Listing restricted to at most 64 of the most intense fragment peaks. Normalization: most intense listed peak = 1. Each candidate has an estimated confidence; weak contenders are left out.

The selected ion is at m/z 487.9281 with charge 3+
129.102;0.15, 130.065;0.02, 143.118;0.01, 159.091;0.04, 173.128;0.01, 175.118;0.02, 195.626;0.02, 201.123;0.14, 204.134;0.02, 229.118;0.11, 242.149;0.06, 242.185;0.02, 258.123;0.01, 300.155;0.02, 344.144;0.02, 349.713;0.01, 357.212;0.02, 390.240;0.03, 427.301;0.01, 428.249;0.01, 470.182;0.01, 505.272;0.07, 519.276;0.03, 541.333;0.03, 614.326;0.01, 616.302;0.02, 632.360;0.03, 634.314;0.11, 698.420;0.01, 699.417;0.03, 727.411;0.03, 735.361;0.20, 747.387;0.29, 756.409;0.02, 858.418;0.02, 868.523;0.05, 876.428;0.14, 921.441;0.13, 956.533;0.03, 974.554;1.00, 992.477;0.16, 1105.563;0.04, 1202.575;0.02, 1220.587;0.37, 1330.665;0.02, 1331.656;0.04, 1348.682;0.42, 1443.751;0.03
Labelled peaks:
175.118: y1
195.626: y3++
505.272: y4
634.314: y5
735.361: y6
921.441: y7
992.477: y8
1105.563: y9
1220.587: y10
1348.682: y11
242.185: b2
357.212: b3
541.333: b5
727.411: b6
616.302: y5-H2O
1202.575: y10-H2O
1330.665: y11-H2O
1331.656: y11-NH3
699.417: a6
201.123: internal DI-CO
229.118: internal DI
258.123: internal AW
300.155: internal DIA
428.249: internal KDIA
159.091: immonium W
Best candidate: IKDIAWTEDSKR [0.99]
Mods: none | Elemental formula: C64H104N18O21 | Mass error: +0.1 ppm | Explained intensity: 51% | Bonds covered: 10 of 11 | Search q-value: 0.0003 | Order not fixed by the main ion series: S10-K11

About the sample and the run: The sample material stems from Mus musculus. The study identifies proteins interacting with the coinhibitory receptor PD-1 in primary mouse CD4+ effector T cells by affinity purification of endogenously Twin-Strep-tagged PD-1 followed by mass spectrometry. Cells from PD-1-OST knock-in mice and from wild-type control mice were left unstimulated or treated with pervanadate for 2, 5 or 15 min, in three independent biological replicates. Short-term expanded CD4+ T cells were lysed in n-dodecyl-β-maltoside buffer. Affinity purification was on Strep-Tactin beads with D-biotin elution, then tryptic digestion. Analysis was on an Orbitrap Fusion Lumos using DDA HCD for the spectral library and SWATH-MS for quantification. Recorded for this sample: material: CD4+ effector T cells; extract: Strep-Tactin affinity purification of PD-1 complexes. Enzymatic digestion was performed using trypsin. Source instrument: Orbitrap Fusion Lumos. Peaks come from MaxQuant's processed lists, in which most multiply charged fragments are given as 1+.